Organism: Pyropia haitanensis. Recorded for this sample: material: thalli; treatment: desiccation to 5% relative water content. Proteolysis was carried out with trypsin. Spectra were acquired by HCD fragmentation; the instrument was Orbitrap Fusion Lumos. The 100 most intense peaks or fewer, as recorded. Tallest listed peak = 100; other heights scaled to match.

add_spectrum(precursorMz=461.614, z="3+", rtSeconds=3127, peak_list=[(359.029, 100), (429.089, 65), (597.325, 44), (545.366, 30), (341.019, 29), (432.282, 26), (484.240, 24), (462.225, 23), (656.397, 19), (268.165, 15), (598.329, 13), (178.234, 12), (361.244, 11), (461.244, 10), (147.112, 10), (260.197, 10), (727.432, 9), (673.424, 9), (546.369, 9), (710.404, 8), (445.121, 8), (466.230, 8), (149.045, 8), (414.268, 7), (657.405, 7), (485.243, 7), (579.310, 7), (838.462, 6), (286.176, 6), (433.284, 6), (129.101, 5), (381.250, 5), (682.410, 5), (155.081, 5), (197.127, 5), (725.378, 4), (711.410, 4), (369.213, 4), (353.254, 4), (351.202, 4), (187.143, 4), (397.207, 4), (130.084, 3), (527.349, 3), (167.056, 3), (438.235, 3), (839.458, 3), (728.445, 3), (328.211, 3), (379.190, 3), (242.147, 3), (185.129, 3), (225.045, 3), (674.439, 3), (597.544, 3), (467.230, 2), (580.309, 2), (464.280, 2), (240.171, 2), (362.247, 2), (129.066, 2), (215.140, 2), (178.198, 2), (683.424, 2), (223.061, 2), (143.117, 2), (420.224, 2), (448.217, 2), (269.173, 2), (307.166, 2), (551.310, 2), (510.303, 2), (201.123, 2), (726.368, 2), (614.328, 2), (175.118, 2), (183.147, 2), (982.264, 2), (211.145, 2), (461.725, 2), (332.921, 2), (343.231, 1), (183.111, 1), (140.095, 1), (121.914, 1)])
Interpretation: IPGLTDLQIATLK
Assignment confidence: 0.99
Molecular formula: C63H111N15O19 | Monoisotopic mass: 1381.8181 Da | Matched intensity: 46% | Backbone bonds with an ion: 10 of 12 | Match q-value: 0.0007 | Order taken from the database: I1-P2, T5-D6
Peak annotations: y1 +K at 147.112 | y2 +L at 260.197 | y3 +T at 361.244 | y4 +A at 432.282 | y5 +I at 545.366 | y6 +Q at 673.424 | b2 +IP at 211.145 | b3 +G at 268.165 | b4 +L at 381.250 | b6 +TD at 597.325 | b7 +L at 710.404 | b8 +Q at 838.462 | y1-H2O at 129.101 | y1-NH3 at 130.084 | y3-H2O at 343.231 | y4-H2O at 414.268 | y6-NH3 at 656.397 | y6-H2O^2 at 328.211 | b6-H2O at 579.310 | a2 at 183.147 | a3 at 240.171 | a4 at 353.254 | a7 at 682.410 | IAT internal at 286.176 | PGLT internal at 369.213 | PGLTD internal at 484.240 | y3 13C at 362.247 | y4 13C at 433.284 | PGLTD internal 13C at 485.243 | y5 13C at 546.369 | b6-H2O 13C at 580.309 | b6 13C at 598.329 | y6-NH3 13C at 657.405 | b7 13C at 711.410